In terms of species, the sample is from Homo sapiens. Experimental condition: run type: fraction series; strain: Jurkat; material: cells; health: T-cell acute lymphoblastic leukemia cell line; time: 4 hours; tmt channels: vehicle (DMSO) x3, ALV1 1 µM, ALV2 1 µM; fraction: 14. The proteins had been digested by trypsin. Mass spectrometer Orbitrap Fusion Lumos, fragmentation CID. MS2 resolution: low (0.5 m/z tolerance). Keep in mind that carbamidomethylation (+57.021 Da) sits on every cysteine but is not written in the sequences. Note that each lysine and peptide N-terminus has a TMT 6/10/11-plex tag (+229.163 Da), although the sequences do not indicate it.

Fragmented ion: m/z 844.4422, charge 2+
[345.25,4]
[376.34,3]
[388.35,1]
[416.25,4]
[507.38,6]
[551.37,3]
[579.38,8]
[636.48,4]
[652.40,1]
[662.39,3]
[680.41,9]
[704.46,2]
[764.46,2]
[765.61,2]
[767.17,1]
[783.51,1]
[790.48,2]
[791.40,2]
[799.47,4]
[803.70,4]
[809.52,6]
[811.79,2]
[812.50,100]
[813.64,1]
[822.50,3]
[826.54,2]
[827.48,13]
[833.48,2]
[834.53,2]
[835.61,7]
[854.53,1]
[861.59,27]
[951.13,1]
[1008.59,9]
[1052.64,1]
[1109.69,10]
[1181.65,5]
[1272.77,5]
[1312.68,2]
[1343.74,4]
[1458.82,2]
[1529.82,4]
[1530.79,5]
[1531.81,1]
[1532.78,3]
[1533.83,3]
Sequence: DAYTFPQEMK
Certainty: very high, 99%
Calculated monoisotopic mass: 1686.8693 Da; Mass error: +0.3 ppm; Intensity explained: 49%; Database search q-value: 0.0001; Protein match: Hemogen (HEMGN, Q9BXL5); Residues: 447-456; Protein's organism: Homo sapiens; Measured neutral mass: 1686.870 Da
Matched peaks: 861.59 = y5, 827.48 = b5, 1109.69 = y7, 1008.59 = y6, 680.41 = b4, 579.38 = b3, 835.61 = p-H2O++, 809.52 = b5-H2O, 507.38 = y2, 1181.65 = b8, 1272.77 = y8, 345.25 = b1, 1343.74 = y9, 799.47 = a5, 636.48 = y3, 416.25 = b2, 376.34 = y1, 662.39 = b4-H2O, 551.37 = a3, 1312.68 = b9, 764.46 = y4, 1052.64 = b7, 388.35 = a2